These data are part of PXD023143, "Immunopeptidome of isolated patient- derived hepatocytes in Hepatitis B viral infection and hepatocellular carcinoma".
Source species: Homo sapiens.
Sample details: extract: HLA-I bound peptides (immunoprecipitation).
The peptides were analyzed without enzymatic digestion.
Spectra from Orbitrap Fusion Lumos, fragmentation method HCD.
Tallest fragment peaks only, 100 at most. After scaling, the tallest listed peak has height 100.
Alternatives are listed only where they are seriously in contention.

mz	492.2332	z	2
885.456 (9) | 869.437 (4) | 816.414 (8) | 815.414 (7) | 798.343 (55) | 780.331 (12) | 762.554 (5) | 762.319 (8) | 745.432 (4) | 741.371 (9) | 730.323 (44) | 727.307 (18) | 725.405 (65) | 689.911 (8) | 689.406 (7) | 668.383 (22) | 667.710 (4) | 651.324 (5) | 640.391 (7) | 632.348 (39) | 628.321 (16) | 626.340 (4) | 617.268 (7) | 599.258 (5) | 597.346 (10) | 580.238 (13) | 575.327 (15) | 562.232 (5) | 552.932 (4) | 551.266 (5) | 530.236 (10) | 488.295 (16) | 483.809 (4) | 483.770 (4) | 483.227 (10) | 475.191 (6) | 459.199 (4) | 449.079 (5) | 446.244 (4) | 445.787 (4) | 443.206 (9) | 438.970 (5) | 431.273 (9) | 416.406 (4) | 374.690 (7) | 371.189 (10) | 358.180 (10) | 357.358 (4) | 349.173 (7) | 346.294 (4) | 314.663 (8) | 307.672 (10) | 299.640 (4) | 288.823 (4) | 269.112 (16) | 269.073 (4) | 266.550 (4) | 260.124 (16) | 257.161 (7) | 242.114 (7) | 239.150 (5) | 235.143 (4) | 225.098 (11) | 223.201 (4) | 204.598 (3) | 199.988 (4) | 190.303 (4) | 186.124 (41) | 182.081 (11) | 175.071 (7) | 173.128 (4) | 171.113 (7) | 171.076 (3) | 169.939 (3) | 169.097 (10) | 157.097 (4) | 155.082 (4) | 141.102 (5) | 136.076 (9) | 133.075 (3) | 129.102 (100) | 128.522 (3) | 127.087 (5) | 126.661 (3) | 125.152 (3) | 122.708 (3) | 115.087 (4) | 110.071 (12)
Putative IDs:
1. GKAFSHSSY - very high
Modifications: none
Precursor mass error: +1.0 ppm
Matched intensity: 31%
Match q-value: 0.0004
Protein: Zinc finger protein 441 (ZNF441, Q8N8Z8)
Location: 621-629
Protein's organism: Homo sapiens
Precursor neutral mass: 982.452 Da
Order taken from the database: G1-K2, S5-H6
Annotation:
mz,ion
798.343,y7
186.124,b2
727.307,y6
269.112,y2
628.321,b6
580.238,y5
780.331,y7-H2O
110.071,immonium H
182.081,y1
483.227,parent-H2O 2+
169.097,b2-NH3
358.180,b7 2+
443.206,int. AFSH
136.076,immonium Y
314.663,b6 2+
257.161,b3
349.173,b7-H2O 2+
475.191,y4-H2O
239.150,b3-H2O
562.232,y5-H2O
459.199,int. FSHS